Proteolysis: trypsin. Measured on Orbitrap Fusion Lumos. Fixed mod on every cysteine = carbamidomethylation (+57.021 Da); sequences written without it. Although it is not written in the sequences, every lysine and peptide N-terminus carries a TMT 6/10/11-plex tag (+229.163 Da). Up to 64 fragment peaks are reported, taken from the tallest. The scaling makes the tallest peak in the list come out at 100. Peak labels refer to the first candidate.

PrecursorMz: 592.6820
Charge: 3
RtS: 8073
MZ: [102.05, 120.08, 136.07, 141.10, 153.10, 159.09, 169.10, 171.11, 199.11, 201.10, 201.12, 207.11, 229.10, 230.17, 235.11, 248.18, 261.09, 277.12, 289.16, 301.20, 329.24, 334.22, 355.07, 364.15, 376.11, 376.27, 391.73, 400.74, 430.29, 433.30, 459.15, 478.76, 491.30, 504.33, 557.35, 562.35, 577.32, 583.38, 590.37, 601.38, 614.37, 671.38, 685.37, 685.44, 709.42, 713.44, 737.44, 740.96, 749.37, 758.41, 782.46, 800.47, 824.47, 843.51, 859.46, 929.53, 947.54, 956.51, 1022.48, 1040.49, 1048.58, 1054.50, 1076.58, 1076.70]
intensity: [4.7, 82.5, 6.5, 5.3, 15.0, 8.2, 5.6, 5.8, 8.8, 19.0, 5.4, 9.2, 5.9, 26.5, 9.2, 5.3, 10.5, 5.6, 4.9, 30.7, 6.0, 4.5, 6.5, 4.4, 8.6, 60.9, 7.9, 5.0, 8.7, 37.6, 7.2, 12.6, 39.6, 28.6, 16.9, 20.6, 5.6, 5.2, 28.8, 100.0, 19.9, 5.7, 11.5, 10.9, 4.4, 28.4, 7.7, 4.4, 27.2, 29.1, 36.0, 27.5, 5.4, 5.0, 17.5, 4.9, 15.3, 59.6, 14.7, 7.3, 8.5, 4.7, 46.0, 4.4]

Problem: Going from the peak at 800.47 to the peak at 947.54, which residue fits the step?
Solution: The spacing of 147.07 matches phenylalanine (F), whose residue mass is 147.07.

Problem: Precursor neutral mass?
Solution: 1775.024 Da, where the mass equals 3 times (m/z − 1.00728).

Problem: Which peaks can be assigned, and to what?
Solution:
| m/z | ion |
|---|---|
| 376.27 | y1 +K |
| 433.30 | y2 +G |
| 504.33 | y3 +A |
| 601.38 | y4 +P |
| 301.20 | y4(2+) |
| 329.24 | b1 +V |
| 557.35 | b3 +LD |
| 614.37 | b4 +G |
| 713.44 | b5 +V |
| 800.47 | b6 +S |
| 947.54 | b7 +F |
| 1076.58 | b8 +E |
| 583.38 | y4-H2O |
| 782.46 | b6-H2O |
| 929.53 | b7-H2O |
| 685.44 | a5 |
| 1048.58 | a8 |
| 141.10 | PA-CO internal |
| 169.10 | PA internal |
| 207.11 | SF-CO internal |
| 235.11 | SF internal |
| 277.12 | FE internal |
| 364.15 | SFE internal |
| 102.05 | Imm-E |
| 120.08 | Imm-F |
| 230.17 | intact tag |

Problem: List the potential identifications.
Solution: VLDGVSFEVPAGK, very high, 99%
Likely interfering peptide: TVM(ox)GDFGSFVDK, charge 3, m/z 592.98; its peaks: b2 430.29, y2 491.30, b3 577.32, y3 590.37, y4 737.44, b5 749.37, y5 824.47, b8 1040.49